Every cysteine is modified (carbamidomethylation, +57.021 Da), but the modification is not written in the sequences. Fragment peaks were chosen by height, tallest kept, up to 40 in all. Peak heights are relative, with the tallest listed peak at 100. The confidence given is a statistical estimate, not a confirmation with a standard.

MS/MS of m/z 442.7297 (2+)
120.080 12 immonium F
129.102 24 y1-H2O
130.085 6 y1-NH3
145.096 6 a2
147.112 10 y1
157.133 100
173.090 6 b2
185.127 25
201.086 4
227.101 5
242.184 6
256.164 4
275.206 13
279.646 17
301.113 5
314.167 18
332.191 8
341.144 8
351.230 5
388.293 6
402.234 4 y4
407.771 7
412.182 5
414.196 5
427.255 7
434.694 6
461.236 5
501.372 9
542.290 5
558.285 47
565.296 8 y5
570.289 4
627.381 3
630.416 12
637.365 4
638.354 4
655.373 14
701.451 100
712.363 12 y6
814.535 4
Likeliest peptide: ATFYTGPK
ID confidence: probable
Modified residues: none | Molecular formula: C42H61N9O12 | Backbone bonds with an ion: 4 of 7 | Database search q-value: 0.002 | Protein: Uncharacterized protein (CELE_F54D10.5, Q9TZ88) | Protein positions: 200-207 | Measured neutral mass: 883.445 Da | Residues the ladder does not order: A1-T2, T5-P7

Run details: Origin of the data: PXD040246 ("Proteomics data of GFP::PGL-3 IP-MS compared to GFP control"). The sample was obtained from Caenorhabditis elegans. Immunoprecipitation-mass spectrometry was used to identify protein components of PGL granules in heat-stressed Caenorhabditis elegans embryos. GFP::PGL-3 was pulled down with GFP-Trap beads from extracts of embryos grown at 26 °C and compared with a GFP-only control pull-down. The sample: material: embryos; treatment: heat stress (26 °C); extract: GFP-Trap immunoprecipitation. Proteins were cut into peptides with trypsin. Precursors were fragmented using HCD; instrument: Orbitrap Exploris 480.